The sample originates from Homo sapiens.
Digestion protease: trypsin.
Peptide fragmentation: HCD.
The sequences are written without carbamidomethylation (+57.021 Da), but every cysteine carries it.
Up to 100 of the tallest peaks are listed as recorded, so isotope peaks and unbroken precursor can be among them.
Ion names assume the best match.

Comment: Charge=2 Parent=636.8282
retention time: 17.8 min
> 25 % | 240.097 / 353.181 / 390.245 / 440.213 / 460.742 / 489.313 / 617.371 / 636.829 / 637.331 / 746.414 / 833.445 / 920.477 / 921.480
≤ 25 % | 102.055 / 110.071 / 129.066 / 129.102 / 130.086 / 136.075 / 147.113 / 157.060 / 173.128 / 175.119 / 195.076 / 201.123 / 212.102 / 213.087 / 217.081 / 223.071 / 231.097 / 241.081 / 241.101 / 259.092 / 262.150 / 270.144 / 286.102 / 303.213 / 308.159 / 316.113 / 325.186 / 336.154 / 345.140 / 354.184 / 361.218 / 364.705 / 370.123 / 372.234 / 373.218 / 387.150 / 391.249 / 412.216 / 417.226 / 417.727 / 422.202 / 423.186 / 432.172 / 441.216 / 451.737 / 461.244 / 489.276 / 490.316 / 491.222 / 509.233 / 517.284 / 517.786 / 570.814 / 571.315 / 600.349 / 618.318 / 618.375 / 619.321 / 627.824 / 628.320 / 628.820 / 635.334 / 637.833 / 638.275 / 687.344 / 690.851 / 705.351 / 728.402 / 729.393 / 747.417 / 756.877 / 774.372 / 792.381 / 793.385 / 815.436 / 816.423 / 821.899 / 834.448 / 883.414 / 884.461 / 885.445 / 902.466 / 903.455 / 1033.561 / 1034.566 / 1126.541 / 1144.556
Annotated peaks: y1 = 147.113, y2 = 303.213, y3 = 390.245, y4 = 489.313, y5 = 617.371, y6 = 746.414, y7 = 833.445, y7^2 = 417.226, y8 = 920.477, y8^2 = 460.742, y9 = 1033.561, y9^2 = 517.284, b2 = 240.097, b3 = 353.181, b4 = 440.213, b8 = 883.414, b10 = 1126.541, y1-H2O = 129.102, y1-NH3 = 130.086, y3-H2O = 372.234, y3-NH3 = 373.218, y5-NH3 = 600.349, y6-H2O = 728.402, y6-NH3 = 729.393, y6-H2O^2 = 364.705, y7-H2O = 815.436, y7-NH3 = 816.423, y8-H2O = 902.466, y8-NH3 = 903.455, y8-H2O^2 = 451.737, b2-NH3 = 223.071, b3-NH3 = 336.154, b4-H2O = 422.202, b4-NH3 = 423.186, b5-H2O = 509.233, a2 = 212.102, a3 = 325.186, a4 = 412.216, p-H2O^2 = 627.824, p-NH3^2 = 628.320, p^2 = 636.829, internal-LS-CO = 173.128, internal-LS = 201.123, internal-SE = 217.081, internal-SEQ = 345.140, internal-SSEQ = 432.172, imm E = 102.055, b2 13C = 241.101, b3 13C = 354.184, y3 13C = 391.249, y7^2 13C = 417.727, b4 13C = 441.216, y8^2 13C = 461.244, y4 13C = 490.316, y9^2 13C = 517.786, y5 13C = 618.375, p-NH3^2 13C = 628.820, p^2 13C = 637.331, p^2 13C2 = 637.833, y6 13C = 747.417, y7 13C = 834.448, y8 13C = 921.480, y9 13C = 1034.566
First choice: (-17.03)-QQLSSEQVSRK (firm, 99%)
Error: -4.0 ppm
Explained intensity: 84%
Cleavages seen: 9 of 10
Organism: Homo sapiens
Measured neutral mass: 1271.642 Da